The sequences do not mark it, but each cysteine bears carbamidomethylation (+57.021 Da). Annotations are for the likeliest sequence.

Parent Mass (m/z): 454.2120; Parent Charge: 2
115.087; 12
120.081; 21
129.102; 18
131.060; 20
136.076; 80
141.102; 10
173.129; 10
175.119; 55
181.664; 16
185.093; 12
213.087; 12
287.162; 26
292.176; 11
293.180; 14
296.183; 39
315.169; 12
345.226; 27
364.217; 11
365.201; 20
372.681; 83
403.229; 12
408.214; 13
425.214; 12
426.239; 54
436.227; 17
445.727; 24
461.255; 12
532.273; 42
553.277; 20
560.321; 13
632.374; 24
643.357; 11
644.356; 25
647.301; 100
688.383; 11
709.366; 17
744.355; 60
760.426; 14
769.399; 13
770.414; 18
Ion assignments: 175.119 = y(1) | 403.229 = y(3) | 532.273 = y(4) | 647.301 = y(5) | 744.355 = y(6) | 372.681 = y(6)++ | 185.093 = PD-CO internal | 213.087 = PD internal | 136.076 = immonium Y
Call: YPDEVER
Probability: 95%
Modified residues: none
Chemical formula: C39H58N10O15
Monoisotopic mass: 906.4083 Da
Matched intensity: 45%
Cleavages seen: 5 of 6
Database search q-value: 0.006
Organism: Mycobacterium tuberculosis

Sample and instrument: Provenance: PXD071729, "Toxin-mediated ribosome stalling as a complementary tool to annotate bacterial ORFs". organism=Mycobacterium tuberculosis H37Rv. Proteolysis was carried out with trypsin. Which instrument? Orbitrap Eclipse.